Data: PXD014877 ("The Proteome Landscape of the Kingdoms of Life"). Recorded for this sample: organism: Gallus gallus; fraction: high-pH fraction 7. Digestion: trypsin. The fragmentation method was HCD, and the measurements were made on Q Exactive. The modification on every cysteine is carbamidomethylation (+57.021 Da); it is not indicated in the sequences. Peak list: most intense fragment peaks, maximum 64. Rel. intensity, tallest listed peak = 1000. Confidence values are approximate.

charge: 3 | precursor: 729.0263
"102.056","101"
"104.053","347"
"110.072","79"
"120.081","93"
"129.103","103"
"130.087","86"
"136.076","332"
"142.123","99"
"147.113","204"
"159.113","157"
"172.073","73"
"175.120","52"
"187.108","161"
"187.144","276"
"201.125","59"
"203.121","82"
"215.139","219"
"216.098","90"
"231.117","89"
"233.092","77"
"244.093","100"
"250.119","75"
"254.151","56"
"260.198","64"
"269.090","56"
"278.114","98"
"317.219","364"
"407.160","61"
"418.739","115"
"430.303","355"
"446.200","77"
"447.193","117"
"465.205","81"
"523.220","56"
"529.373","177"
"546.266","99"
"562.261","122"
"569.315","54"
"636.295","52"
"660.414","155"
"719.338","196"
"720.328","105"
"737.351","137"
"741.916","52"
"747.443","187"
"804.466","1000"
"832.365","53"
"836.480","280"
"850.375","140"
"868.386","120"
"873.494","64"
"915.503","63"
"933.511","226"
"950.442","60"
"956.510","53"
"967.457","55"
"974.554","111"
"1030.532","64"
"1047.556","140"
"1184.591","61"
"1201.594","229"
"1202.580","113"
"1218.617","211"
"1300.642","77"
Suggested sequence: LTGSYNTMVGNNEGSMVLGLK
Posterior probability: 75%
Alternative assignments: LTGSYNTMVGNNEGSMVLGIK (25%)
Measured neutral mass: 2184.057 Da
Fragment assignments for the first candidate:
imm. E: 102.056
imm. M: 104.053
y1-H2O: 129.103
y1-NH3: 130.087
imm. Y: 136.076
y1: 147.113
y3++: 159.113
internal GN: 172.073
a2: 187.144
internal MV-CO: 203.121
b2: 215.139
internal NT: 216.098
internal MV: 231.117
internal NE: 244.093
internal YN-CO: 250.119
b3-H2O: 254.151
y2: 260.198
internal YN: 278.114
y3: 317.219
y4: 430.303
y5: 529.373
b6: 636.295
y6: 660.414
b7-H2O: 719.338
b7-NH3: 720.328
b7: 737.351
y7: 747.443
y8: 804.466
b8-H2O: 850.375
b8: 868.386
y9-H2O: 915.503
y9: 933.511
b9: 967.457
y10-NH3: 1030.532
y10: 1047.556
y12-NH3: 1201.594
y12: 1218.617